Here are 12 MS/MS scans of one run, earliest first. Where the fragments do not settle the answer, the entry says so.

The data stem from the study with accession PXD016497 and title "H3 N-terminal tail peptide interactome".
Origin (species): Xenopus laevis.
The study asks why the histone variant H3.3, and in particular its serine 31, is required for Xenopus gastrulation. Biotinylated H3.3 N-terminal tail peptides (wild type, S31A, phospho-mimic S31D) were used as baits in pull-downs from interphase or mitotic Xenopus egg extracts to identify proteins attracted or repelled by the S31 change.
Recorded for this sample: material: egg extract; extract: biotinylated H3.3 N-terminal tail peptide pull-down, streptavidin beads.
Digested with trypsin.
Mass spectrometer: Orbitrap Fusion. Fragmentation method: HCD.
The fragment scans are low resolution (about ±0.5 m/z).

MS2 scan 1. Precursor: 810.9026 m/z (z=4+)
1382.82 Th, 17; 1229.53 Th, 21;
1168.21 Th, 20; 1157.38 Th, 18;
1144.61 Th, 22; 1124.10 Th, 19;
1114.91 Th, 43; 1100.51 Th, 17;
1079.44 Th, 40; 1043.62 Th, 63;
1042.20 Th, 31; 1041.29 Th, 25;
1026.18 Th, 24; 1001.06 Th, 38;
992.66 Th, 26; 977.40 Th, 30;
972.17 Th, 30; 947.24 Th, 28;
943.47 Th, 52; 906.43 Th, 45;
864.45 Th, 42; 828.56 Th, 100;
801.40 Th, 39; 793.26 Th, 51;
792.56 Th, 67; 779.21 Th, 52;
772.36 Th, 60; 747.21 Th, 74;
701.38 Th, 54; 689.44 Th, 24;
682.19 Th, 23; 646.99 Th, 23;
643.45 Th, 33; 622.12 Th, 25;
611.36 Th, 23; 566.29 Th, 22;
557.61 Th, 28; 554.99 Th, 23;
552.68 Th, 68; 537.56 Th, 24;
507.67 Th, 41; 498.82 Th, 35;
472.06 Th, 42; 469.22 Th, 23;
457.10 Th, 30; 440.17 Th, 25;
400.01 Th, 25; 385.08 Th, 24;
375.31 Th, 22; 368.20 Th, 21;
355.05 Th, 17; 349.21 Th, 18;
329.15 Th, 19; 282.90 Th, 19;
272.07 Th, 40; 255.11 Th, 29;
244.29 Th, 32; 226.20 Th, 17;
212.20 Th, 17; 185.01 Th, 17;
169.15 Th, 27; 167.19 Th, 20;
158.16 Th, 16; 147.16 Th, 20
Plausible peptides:
1. LASMPSGGAVAAAASGGSAAPAAGGSAAPAEEKKDEK (fairly confident, 90%)
Mods: none
Calculated mass: 3239.5728 Da
Precursor error: +2.6 ppm
Precursor neutral mass: 3239.581 Da
Fragment ions:
147.16: y1
537.56: y9++
1144.61: y10
828.56: y17++
1043.62: y23++
1079.44: y24++
1114.91: y25++
185.01: b2
272.07: b3
701.38: b8
772.36: b9
793.26: b20++
167.19: b2-H2O
385.08: b4-H2O
1124.10: b29-H2O++
244.29: a3

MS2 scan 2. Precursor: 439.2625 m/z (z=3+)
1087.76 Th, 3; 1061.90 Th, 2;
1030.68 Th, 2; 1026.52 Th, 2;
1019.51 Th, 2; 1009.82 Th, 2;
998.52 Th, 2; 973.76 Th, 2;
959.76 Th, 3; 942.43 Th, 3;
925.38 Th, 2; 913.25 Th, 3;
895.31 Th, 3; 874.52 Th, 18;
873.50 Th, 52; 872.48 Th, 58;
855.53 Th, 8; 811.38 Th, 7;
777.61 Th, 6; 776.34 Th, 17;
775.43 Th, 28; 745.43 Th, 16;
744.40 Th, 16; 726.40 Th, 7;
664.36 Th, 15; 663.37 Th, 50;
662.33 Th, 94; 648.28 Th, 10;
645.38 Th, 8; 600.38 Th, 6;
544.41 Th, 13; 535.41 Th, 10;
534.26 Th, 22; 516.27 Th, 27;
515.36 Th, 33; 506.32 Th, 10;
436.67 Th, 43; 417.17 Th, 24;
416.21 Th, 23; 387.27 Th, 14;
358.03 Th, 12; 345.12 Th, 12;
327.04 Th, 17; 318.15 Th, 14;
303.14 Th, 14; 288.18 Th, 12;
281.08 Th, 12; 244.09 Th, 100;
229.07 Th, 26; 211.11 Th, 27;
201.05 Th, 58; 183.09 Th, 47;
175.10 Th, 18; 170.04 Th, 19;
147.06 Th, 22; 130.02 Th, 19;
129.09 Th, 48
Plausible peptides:
1. VEGGTPLFVLRK (confident, 99%)
Mods: none
Calculated mass: 1314.7660 Da
Precursor error: -0.2 ppm
Precursor neutral mass: 1314.766 Da
Fragment ions:
147.06: y1
303.14: y2
416.21: y3
515.36: y4
662.33: y5
775.43: y6
872.48: y7
436.67: y7++
1030.68: y9
1087.76: y10
544.41: y10++
229.07: b2
129.09: y1-H2O
645.38: y5-NH3
211.11: b2-H2O
201.05: a2
663.37: y5 13C
776.34: y6 13C

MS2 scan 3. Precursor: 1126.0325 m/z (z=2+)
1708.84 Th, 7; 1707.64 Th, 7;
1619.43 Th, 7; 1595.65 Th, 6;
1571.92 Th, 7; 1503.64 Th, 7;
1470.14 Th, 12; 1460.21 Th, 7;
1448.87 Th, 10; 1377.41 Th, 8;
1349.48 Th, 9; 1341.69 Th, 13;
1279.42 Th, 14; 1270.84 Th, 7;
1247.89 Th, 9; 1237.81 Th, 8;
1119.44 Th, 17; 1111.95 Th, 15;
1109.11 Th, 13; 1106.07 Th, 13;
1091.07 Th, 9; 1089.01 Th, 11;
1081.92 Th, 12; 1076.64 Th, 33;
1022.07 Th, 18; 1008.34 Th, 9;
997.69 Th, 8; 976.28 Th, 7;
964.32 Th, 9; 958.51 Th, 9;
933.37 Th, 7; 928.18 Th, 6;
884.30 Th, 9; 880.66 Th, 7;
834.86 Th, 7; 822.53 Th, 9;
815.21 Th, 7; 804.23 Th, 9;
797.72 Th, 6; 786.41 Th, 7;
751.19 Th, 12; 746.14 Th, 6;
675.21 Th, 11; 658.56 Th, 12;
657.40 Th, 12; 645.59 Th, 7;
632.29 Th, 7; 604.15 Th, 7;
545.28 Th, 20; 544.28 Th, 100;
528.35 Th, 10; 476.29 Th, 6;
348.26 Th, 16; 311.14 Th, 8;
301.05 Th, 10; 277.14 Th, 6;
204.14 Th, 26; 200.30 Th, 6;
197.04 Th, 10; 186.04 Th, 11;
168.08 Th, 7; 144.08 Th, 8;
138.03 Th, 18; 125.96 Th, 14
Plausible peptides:
1. AKEGMDGDEAQFSVEIPVNSK (confident, 99%)
Mods: none
Calculated mass: 2250.0474 Da
Precursor error: +1.3 ppm
Precursor neutral mass: 2250.050 Da
Fragment ions:
348.26: y3
544.28: y5
657.40: y6
1119.44: y10
200.30: b2
632.29: b6
804.23: b8
933.37: b9
1279.42: b12
1707.64: b16
311.14: b3-H2O
1349.48: b13-NH3
301.05: a3
604.15: a6
976.28: a10
545.28: y5 13C

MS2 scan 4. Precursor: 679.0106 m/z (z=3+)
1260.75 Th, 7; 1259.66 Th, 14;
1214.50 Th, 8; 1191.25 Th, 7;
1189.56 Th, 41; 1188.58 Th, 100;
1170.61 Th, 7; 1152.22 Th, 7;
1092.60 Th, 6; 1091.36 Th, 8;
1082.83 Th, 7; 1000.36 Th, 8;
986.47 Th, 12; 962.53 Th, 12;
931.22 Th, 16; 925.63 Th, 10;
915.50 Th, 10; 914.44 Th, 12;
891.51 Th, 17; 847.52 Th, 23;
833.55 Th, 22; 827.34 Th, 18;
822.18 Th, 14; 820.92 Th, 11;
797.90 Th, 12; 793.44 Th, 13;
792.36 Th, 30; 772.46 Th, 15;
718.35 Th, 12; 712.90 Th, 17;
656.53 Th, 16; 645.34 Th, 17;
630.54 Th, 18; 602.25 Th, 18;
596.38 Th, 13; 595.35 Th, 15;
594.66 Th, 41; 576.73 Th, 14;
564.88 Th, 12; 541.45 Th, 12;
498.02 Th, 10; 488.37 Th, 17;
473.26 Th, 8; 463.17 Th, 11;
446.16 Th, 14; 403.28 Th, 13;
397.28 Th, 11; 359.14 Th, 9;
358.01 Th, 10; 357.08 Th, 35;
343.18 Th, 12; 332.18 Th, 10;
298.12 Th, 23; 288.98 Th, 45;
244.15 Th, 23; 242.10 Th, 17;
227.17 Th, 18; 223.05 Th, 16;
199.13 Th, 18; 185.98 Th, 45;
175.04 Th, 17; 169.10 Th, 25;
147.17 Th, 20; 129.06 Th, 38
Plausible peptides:
1. ANCIDSTAAPEAVFAAEVKK (confident, 99%)
Mods: none
Calculated mass: 2034.0092 Da
Precursor error: +0.4 ppm
Precursor neutral mass: 2034.010 Da
Fragment ions:
147.17: y1
645.34: y6
792.36: y7
891.51: y8
962.53: y9
1188.58: y11
594.66: y11++
1259.66: y12
630.54: y12++
925.63: y18++
185.98: b2
288.98: b3
129.06: y1-H2O
1170.61: y11-H2O
793.44: y7 13C
1189.56: y11 13C
1260.75: y12 13C

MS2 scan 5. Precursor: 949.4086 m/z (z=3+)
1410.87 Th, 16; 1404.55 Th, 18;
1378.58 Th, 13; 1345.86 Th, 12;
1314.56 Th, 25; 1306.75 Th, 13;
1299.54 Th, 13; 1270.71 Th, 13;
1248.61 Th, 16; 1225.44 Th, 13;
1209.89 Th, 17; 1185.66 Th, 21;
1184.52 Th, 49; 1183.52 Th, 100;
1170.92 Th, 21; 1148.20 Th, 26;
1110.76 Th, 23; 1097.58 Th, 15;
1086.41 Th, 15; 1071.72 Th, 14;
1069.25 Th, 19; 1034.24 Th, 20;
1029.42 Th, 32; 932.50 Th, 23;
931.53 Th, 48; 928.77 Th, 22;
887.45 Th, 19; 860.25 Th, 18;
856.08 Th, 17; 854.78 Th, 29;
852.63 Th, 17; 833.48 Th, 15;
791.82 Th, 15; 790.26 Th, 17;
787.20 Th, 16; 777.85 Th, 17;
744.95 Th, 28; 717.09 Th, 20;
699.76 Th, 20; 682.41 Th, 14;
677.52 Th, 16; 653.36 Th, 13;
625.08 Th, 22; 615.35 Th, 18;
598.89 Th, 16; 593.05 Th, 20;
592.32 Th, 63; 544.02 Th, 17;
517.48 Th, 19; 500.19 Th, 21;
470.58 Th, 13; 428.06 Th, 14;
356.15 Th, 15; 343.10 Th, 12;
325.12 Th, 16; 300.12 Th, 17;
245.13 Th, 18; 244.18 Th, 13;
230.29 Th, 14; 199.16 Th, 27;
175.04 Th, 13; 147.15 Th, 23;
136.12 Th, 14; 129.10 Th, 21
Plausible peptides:
1. EASETPEENTAFEDLPGNNSYESTSK (tentative, 60%)
Precursor neutral mass: 2845.204 Da
Fragment ions:
147.15: y1
1029.42: y9
1086.41: y10
544.02: y10++
1183.52: y11
592.32: y11++
615.35: b6
129.10: y1-H2O
500.19: b5-H2O
136.12: immonium Y
1184.52: y11 13C

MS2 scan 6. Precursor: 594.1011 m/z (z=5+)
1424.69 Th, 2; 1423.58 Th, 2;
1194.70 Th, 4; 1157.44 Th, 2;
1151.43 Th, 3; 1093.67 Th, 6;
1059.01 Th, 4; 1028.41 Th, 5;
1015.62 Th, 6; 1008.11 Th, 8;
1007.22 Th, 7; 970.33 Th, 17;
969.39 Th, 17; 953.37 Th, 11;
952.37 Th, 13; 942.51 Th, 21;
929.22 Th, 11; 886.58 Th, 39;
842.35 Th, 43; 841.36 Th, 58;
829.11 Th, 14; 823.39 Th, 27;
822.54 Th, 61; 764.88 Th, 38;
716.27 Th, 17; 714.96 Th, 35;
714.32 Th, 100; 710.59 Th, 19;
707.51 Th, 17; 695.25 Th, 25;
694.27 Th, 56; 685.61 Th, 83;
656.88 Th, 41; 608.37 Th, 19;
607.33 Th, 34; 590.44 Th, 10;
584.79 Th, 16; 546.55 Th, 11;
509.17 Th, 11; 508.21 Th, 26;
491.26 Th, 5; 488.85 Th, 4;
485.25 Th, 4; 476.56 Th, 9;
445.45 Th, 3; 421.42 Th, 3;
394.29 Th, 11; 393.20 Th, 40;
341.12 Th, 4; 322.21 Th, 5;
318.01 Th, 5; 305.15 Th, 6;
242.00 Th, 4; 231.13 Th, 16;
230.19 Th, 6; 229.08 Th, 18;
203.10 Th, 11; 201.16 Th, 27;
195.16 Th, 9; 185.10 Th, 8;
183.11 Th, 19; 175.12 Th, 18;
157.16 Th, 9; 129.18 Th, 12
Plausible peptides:
1. LDDSSSAFRSPRPQPDKLQFSVDAFR (fairly confident, 90%)
Mods: none
Calculated mass: 2965.4682 Da
Precursor error: +0.3 ppm
Precursor neutral mass: 2965.469 Da
Fragment ions:
175.12: y1
322.21: y2
393.20: y3
508.21: y4
607.33: y5
694.27: y6
841.36: y7
421.42: y7++
969.39: y8
485.25: y8++
229.08: b2
157.16: y1-H2O
305.15: y2-NH3
491.26: y4-NH3
952.37: y8-NH3
201.16: a2
590.44: precursor-H2O^5
394.29: y3 13C
509.17: y4 13C
695.25: y6 13C

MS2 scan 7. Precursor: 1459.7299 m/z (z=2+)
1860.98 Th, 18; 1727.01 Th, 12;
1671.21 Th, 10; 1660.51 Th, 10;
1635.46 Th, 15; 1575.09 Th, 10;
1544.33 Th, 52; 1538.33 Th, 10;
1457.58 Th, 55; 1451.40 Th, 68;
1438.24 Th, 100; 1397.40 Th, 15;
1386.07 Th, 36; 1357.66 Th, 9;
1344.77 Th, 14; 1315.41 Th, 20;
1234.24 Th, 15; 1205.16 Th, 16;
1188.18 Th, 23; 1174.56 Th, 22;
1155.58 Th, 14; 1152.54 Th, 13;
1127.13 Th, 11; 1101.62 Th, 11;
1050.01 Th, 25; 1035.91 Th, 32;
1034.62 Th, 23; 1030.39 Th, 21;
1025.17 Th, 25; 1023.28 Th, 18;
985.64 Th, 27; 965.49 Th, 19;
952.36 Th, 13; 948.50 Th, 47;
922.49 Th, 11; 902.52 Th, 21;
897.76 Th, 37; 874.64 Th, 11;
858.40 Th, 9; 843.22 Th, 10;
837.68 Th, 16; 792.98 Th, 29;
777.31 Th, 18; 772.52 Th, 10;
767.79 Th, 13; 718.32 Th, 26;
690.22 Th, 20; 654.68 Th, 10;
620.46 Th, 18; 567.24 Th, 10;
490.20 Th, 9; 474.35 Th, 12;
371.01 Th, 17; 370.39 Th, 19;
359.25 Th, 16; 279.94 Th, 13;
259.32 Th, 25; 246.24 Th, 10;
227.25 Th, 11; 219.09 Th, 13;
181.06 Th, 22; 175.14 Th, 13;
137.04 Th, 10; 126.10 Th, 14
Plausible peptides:
1. RNSQTSLGSQTPSLSSLPETEPLTTMR (fairly confident, 90%)
Mods: none
Calculated mass: 2917.4451 Da
Precursor error: +0.0 ppm
Precursor neutral mass: 2917.445 Da
Fragment ions:
175.14: y1
718.32: y6
948.50: y8
1174.56: y10
1344.77: b13
1457.58: b14
490.20: y4-H2O
1357.66: y12-NH3

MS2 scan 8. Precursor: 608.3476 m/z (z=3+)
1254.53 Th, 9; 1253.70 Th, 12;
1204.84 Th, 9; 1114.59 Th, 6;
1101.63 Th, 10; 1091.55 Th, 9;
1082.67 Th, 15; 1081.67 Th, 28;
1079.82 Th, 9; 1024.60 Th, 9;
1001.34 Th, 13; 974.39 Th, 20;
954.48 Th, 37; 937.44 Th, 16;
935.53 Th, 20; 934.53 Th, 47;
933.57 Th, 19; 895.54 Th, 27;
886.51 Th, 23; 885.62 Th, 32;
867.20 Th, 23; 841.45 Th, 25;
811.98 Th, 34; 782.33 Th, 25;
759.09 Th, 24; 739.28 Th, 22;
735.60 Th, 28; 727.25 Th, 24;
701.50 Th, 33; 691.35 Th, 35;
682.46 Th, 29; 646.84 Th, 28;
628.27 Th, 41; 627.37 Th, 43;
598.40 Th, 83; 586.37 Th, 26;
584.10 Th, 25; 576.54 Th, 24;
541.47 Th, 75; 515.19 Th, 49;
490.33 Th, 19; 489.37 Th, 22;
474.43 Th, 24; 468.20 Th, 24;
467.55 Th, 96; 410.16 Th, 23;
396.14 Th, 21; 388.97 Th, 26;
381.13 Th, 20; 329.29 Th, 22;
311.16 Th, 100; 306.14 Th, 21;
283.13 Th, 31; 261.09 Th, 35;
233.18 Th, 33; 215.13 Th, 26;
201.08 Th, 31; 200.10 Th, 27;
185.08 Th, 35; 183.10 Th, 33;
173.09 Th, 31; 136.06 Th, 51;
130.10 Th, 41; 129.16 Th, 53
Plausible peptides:
1. EAQIQGDPVALAIKELK (confident, 99%)
Mods: none
Calculated mass: 1822.0200 Da
Precursor error: +0.5 ppm
Precursor neutral mass: 1822.021 Da
Fragment ions:
701.50: y6
885.62: y8
1081.67: y10
541.47: y10++
1253.70: y12
691.35: y13++
811.98: y15++
201.08: b2
782.33: b15++
129.16: y1-H2O
682.46: y13-H2O++
183.10: b2-H2O
311.16: b3-H2O
173.09: a2
329.29: b3 or y9+++
627.37: b6 or y12++
886.51: y8 13C
1082.67: y10 13C
1254.53: y12 13C

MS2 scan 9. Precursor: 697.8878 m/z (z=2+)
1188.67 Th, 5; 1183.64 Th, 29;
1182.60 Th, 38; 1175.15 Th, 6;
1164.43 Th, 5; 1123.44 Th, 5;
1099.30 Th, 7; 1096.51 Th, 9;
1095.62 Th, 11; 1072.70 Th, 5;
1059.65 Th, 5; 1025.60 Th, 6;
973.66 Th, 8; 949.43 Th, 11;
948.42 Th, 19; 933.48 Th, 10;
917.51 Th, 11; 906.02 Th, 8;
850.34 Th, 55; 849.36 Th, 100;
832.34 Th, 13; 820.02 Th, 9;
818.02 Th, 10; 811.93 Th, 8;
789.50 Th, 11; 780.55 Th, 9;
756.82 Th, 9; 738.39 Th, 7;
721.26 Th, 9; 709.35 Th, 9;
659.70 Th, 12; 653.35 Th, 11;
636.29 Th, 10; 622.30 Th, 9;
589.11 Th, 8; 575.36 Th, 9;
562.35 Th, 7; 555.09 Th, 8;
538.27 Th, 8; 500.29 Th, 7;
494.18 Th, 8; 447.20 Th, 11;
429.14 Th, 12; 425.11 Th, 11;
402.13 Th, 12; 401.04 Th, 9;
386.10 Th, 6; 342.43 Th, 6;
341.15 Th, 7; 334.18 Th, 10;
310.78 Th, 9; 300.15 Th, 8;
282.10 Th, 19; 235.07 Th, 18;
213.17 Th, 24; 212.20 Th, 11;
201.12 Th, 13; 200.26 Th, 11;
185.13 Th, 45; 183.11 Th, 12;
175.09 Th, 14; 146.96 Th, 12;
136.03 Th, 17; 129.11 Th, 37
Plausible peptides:
1. VISFVPVDSLYR (confident, 99%)
Mods: none
Calculated mass: 1393.7606 Da
Precursor error: +0.4 ppm
Precursor neutral mass: 1393.761 Da
Fragment ions:
175.09: y1
538.27: y4
653.35: y5
849.36: y7
425.11: y7++
948.42: y8
1095.62: y9
1182.60: y10
213.17: b2
300.15: b3
447.20: b4
636.29: y5-NH3
832.34: y7-NH3
1164.43: y10-H2O
282.10: b3-H2O
429.14: b4-H2O
185.13: a2
136.03: immonium Y
850.34: y7 13C
949.43: y8 13C
1183.64: y10 13C

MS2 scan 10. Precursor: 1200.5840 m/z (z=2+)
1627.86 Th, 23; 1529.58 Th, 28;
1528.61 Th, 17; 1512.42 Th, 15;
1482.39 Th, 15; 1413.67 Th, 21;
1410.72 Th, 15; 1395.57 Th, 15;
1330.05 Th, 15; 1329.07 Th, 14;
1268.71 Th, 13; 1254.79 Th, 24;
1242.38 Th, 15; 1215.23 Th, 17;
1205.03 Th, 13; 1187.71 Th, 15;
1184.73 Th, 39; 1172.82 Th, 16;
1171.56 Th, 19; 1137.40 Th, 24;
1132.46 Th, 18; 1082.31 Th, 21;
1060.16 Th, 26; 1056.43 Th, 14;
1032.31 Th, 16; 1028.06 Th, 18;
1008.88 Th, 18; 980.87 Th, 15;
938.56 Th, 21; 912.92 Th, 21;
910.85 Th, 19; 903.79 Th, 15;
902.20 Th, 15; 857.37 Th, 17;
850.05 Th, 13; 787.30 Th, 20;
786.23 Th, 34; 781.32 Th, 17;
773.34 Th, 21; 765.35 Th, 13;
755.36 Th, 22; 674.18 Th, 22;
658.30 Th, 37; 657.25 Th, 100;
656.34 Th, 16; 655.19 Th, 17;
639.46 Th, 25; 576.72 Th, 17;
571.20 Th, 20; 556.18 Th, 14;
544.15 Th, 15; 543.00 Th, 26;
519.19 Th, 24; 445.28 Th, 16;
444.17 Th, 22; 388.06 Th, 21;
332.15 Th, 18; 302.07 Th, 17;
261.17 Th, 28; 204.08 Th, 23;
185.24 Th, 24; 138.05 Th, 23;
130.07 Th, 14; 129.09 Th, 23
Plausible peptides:
1. MVATEAAVVDELNEAAEPDLAGGK (confident, 99%)
Mods: none
Calculated mass: 2399.1526 Da
Precursor error: +0.3 ppm
Precursor neutral mass: 2399.153 Da
Fragment ions:
204.08: y2
261.17: y3
332.15: y4
657.25: y7
786.23: y8
857.37: y9
1171.56: y12
1413.67: y14
1528.61: y15
1627.86: y16
302.07: b3
674.18: b7
773.34: b8
129.09: y1-H2O
1395.57: y14-H2O
755.36: b8-H2O
658.30: y7 13C
787.30: y8 13C

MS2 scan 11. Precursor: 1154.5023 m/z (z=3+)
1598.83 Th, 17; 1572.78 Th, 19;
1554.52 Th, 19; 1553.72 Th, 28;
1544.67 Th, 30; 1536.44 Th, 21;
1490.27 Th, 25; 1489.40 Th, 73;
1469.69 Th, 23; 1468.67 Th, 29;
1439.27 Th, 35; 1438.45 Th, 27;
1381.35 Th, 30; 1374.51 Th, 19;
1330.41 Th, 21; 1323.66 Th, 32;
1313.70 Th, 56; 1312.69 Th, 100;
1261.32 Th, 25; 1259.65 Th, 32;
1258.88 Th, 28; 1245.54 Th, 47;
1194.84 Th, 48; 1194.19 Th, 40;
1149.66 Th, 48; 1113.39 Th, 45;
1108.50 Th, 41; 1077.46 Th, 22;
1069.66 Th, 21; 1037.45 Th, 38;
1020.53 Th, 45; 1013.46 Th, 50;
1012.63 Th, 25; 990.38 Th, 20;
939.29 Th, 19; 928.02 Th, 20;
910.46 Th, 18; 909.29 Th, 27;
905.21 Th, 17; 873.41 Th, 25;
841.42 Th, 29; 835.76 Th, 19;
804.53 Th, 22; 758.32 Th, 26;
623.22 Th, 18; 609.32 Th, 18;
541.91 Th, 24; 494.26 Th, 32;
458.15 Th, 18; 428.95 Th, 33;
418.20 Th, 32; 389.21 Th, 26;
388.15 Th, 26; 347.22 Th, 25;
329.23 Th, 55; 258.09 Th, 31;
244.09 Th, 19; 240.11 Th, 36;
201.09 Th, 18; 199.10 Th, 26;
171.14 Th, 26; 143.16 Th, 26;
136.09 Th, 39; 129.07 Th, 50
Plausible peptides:
1. LSGVETDDEEYAEFEEMLEHAQTAQDFATR (confident, 99%)
Mods: none
Calculated mass: 3460.4889 Da
Precursor error: -1.1 ppm
Precursor neutral mass: 3460.485 Da
Fragment ions:
347.22: y3
494.26: y4
609.32: y5
909.29: y8
1037.45: y9
1108.50: y10
1245.54: y11
623.22: y11++
1374.51: y12
939.29: y16++
1012.63: y17++
1077.46: y18++
1194.19: y20++
1258.88: y21++
201.09: b2
258.09: b3
1438.45: b13
240.11: b3-H2O
136.09: immonium Y
910.46: y8 13C

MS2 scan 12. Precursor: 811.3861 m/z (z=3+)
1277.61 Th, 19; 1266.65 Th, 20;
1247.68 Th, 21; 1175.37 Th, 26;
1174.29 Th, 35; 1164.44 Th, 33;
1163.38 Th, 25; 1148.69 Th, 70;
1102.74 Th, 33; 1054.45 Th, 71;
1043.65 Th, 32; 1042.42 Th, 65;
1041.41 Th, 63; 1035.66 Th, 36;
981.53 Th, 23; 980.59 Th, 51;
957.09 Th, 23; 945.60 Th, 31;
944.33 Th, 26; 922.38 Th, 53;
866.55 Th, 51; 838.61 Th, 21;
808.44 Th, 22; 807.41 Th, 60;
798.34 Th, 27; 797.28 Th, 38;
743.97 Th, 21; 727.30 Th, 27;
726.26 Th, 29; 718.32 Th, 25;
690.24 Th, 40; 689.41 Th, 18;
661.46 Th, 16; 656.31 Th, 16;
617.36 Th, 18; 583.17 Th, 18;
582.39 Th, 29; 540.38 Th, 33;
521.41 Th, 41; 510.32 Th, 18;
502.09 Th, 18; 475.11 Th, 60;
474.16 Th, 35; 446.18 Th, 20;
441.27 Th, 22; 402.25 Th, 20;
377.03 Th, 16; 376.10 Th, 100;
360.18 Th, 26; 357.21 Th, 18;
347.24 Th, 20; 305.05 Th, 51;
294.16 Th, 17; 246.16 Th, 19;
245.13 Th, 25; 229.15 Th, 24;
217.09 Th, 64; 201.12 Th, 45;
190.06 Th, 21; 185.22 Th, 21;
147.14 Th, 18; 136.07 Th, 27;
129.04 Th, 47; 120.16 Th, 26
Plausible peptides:
1. IDPFGGDPFKDSDPFAADVFFK (confident, 99%)
Mods: none
Calculated mass: 2431.1372 Da
Precursor error: -0.3 ppm
Precursor neutral mass: 2431.136 Da
Fragment ions:
147.14: y1
294.16: y2
441.27: y3
540.38: y4
726.26: y6
797.28: y7
944.33: y8
1041.41: y9
521.41: y9++
743.97: y13++
980.59: y18++
1054.45: y19++
1102.74: y20++
229.15: b2
129.04: y1-H2O
201.12: a2
502.09: a5
120.16: immonium F